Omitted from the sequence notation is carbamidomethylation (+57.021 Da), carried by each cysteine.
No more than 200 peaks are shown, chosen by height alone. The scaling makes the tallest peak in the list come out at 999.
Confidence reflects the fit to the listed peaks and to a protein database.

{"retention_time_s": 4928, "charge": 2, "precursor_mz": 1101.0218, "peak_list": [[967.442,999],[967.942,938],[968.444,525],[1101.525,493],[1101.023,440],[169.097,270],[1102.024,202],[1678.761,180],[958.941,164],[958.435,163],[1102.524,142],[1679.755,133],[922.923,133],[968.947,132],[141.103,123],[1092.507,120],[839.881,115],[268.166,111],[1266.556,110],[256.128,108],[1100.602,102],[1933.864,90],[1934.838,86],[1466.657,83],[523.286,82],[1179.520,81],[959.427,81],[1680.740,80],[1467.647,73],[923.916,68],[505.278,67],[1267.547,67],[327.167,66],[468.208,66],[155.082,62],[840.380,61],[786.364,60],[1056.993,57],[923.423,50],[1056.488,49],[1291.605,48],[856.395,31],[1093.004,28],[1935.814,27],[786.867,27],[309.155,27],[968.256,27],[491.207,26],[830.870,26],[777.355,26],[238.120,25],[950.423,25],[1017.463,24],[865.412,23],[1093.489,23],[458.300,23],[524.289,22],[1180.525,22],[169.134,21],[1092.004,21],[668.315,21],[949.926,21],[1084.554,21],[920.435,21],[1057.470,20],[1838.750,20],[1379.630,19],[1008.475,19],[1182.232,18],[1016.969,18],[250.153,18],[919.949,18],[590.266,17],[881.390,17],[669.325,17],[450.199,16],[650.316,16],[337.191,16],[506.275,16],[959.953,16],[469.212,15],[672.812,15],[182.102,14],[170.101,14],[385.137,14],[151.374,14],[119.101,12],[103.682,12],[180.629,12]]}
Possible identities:
  APVPGTPDSLSSGSSRDVQGTDA	0.99
Elemental formula: C89H145N27O38 | Calculated mass: 2200.0244 Da | Mass error: +2.1 ppm | From protein: Stomatin-like protein 2, mitochondrial (STOML2, Q9UJZ1) | Measured neutral mass: 2200.029 Da
Interpreted peaks:
967.442,y20²⁺
967.942,y20²⁺ iso1
968.444,y20²⁺ iso2
1101.525,prec²⁺ iso1
1101.023,prec²⁺
169.097,b2
1102.024,prec²⁺ iso2
1678.761,y17
958.941,y20-H2O²⁺ iso1
958.435,y20-H2O²⁺
1102.524,prec²⁺ iso3
1679.755,y17 iso1
968.947,y20²⁺ iso3
141.103,a2
1092.507,y11
839.881,y17²⁺
268.166,b3
1266.556,y13
256.128,int(PGT)
1933.864,y20
1466.657,y15
523.286,b6
1179.520,y12
505.278,b6-H2O
468.208,int(PGTPD)
155.082,int(PG)
840.380,y17²⁺ iso1
1056.993,b22²⁺ iso1
1056.488,b22²⁺
491.207,y5
830.870,y17-H2O²⁺
238.120,int(PGT-H2O)
1017.463,y21²⁺ iso1
524.289,b6 iso1
1180.525,y12 iso1
1092.004,prec-H2O²⁺
1379.630,y14
1008.475,y21-NH3²⁺
1016.969,y21²⁺
250.153,b3-H2O
919.949,b19²⁺
590.266,y6
881.390,y18-H2O²⁺
469.212,int(PGTPD) iso1
170.101,b2 iso1

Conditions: Sample origin: Homo sapiens. Experimental condition: method: Q Exactive, LC-MS/MS. Fragmented using HCD.